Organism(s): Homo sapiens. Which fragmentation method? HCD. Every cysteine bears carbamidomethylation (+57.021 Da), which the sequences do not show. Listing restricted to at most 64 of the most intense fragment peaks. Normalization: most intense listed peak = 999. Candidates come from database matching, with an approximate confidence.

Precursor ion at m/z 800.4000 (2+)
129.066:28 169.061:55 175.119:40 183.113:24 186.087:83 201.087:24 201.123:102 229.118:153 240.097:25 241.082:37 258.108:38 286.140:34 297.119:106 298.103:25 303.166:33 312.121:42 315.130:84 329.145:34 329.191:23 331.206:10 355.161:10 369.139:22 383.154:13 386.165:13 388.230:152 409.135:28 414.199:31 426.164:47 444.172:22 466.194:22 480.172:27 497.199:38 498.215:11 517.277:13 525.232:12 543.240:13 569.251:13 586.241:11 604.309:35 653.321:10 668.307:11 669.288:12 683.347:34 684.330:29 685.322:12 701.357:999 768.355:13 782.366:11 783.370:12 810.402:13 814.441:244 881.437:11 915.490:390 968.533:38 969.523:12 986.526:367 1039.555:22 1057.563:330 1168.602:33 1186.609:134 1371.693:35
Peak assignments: y1 +R at 175.119, y3 +GV at 331.206, y4 +G at 388.230, y5 +E at 517.277, y6 +S at 604.309, y7 +P at 701.357, y8 +L at 814.441, y9 +T at 915.490, y10 +A at 986.526, y11 +A at 1057.563, y12 +E at 1186.609, y14 +GQ at 1371.693, b2 +VE at 229.118, b3 +G at 286.140, b4 +Q at 414.199, b5 +E at 543.240, b7 +AA at 685.322, y7-H2O at 683.347, y7-NH3 at 684.330, y11-H2O at 1039.555, y12-H2O at 1168.602, b5-H2O at 525.232, b8-H2O at 768.355, b9-H2O at 881.437, a2 at 201.123, int. GQ at 186.087, int. EA at 201.087, int. QE-H2O at 240.097, int. QE at 258.108, int. EGQ-H2O at 297.119, int. EGQ at 315.130, int. QEA at 329.145, int. GQEA at 386.165, int. EGQE at 444.172
First choice: VEGQEAATLPSEGGVR
P(correct): 0.99
Lower-ranked matches: -
PTMs: none | Elemental formula: C66H110N20O26 | Calculated monoisotopic mass: 1598.7900 Da | Explained intensity: 85% | Bond coverage: 13 of 15 | Protein match: CD2 antigen cytoplasmic tail-binding protein 2 (CD2BP2, O95400) | Location: 71-86